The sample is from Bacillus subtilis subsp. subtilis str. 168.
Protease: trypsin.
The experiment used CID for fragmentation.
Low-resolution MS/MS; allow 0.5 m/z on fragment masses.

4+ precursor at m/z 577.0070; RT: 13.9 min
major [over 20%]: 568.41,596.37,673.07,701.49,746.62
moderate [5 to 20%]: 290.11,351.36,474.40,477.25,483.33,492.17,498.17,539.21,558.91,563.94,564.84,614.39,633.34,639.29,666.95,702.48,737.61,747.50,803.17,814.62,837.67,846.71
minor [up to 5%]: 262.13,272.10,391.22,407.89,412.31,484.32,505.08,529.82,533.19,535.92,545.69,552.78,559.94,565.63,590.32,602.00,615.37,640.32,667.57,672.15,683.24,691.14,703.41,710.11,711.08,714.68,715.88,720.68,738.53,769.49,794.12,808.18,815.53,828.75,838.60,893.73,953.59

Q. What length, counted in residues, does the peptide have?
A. The peptide has 22 residues.

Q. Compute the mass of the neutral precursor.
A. The expression (m/z − 1.00728) × 4 evaluates to 2303.999 Da.

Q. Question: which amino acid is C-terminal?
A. Lysine, symbol K.

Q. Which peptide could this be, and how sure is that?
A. C(cam)ETEGNPHTHEAGALSMAHAGK, 99%

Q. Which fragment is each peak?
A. y4+ (412.31); y5+ (483.33); y6+ (614.39); y7+ (701.49); y8+ (814.62); y16+++ (539.21); y19+++ (639.29); y20+++ (673.07); b2+ (290.11); b3+ (391.22); b14++ (746.62); b2-H2O+ (272.10); b14-H2O++ (737.61); b16-H2O++ (837.67); a2+ (262.13); b14+++ or y11-H2O++ (498.17); y6-H2O+ or y18+++ (596.37); y5+ isotope (484.32); y6+ isotope (615.37); y7+ isotope (702.48); y8+ isotope (815.53)